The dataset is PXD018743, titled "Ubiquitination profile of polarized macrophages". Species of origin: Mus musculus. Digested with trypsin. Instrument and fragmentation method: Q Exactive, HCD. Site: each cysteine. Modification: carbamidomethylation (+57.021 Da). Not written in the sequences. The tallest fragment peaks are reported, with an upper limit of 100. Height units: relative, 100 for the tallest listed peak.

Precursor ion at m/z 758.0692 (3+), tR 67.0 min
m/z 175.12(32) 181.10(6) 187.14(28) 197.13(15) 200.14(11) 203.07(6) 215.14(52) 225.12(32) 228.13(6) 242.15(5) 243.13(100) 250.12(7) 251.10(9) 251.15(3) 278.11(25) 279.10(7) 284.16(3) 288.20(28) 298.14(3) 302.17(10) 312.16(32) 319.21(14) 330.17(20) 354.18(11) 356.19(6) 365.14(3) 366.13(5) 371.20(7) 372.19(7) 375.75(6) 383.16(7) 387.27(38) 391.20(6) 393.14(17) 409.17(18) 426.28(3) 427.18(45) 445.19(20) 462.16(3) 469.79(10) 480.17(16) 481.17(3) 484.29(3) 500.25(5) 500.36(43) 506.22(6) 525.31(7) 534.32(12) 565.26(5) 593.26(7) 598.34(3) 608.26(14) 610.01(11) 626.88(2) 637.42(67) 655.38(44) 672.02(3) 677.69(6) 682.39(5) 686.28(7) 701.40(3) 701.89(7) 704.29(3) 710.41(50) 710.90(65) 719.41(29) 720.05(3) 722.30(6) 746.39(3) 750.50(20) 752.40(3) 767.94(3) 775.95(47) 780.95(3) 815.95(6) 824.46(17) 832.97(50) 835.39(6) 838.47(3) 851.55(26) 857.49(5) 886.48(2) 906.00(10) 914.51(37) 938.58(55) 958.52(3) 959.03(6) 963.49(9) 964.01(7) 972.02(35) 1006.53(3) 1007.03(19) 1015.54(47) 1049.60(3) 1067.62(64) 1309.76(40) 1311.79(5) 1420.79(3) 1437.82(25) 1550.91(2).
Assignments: 710.90 is b10-NH3 2+, 710.41 is b10-H2O 2+, 655.38 is b9 2+, 1309.76 is b9, 175.12 is y1, 225.12 is b2-NH3, 719.41 is b10 2+, 288.20 is y2, 1437.82 is b10, 1007.03 is y15-H2O 2+, 371.20 is b5 2+, 677.69 is y15 3+, 242.15 is b2, 752.40 is precursor-NH3 3+, 1420.79 is b10-NH3
Top hit: QIQK(+114.04)EIWRIQDVM(+15.99)EGLR (30%) or FSPDGKYLASCVQYRLVIR (5%)
Different peptides fit this precursor.
Neutral mass: 2271.186 Da